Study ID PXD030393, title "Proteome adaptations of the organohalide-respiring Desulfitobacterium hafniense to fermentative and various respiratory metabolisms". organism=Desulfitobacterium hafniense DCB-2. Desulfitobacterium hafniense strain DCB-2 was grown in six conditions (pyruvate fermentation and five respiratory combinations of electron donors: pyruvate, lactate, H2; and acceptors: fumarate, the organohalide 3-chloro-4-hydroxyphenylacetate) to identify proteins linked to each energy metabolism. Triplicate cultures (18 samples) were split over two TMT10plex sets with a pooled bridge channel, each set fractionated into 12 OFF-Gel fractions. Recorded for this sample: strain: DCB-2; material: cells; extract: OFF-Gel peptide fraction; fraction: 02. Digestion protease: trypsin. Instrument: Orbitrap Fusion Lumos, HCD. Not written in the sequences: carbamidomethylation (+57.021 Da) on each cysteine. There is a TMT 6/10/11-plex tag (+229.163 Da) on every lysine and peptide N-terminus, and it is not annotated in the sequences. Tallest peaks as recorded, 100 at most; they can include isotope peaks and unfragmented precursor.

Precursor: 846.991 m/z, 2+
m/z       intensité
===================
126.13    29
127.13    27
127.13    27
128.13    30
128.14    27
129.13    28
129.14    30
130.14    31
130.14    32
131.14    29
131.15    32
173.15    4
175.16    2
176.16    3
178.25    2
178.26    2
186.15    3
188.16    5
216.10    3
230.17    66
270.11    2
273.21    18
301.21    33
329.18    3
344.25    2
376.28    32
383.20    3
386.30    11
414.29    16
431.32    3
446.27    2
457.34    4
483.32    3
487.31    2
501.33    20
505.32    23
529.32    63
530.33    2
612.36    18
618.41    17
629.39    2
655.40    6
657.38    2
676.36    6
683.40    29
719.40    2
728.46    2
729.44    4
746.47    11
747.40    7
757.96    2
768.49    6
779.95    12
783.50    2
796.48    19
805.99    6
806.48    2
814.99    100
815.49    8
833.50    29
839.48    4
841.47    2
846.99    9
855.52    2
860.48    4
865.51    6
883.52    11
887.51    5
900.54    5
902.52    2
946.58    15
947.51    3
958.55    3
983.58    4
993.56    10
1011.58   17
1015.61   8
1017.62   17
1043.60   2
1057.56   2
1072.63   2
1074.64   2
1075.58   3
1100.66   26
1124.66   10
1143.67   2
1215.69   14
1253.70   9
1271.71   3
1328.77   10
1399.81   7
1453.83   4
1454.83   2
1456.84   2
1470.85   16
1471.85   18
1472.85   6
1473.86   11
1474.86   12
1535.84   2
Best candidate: ALDM[+15.9949]ALSQIEK 0.99
Modifications: oxidation on M4; Calculated monoisotopic mass: 1691.9534 Da; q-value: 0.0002; Organism: Desulfitobacterium hafniense; Measured neutral mass: 1691.967 Da; Residues the ladder does not order: none
Peak annotations:
376.28 y1 +K
505.32 y2 +E
618.41 y3 +I
746.47 y4 +Q
833.50 y5 +S
946.58 y6 +L
1017.62 y7 +A
301.21 b1 +A
414.29 b2 +L
529.32 b3 +D
676.36 b4 +M[+15.9949]
747.40 b5 +A
860.48 b6 +L
947.51 b7 +S
1075.58 b8 +Q
487.31 y2-18
728.46 y4-18
729.44 y4-17
1100.66 y8-64
1215.69 y9-64
1328.77 y10-64
612.36 b4-64
683.40 b5-64
796.48 b6-64
883.52 b7-64
1011.58 b8-64
1057.56 b8-18
1124.66 b9-64
1253.70 b10-64
273.21 a1
386.30 a2
501.33 a3
719.40 a5
814.99 precursor-64^2
846.99 precursor^2
329.18 int(LSQ)
230.17 whole tag
126.13 reporter ion
127.13 reporter ion
127.13 reporter ion
128.13 reporter ion
128.14 reporter ion
129.13 reporter ion
129.14 reporter ion
130.14 reporter ion
130.14 reporter ion
131.14 reporter ion
131.15 reporter ion
530.33 b3 isotope
815.49 precursor-64^2 isotope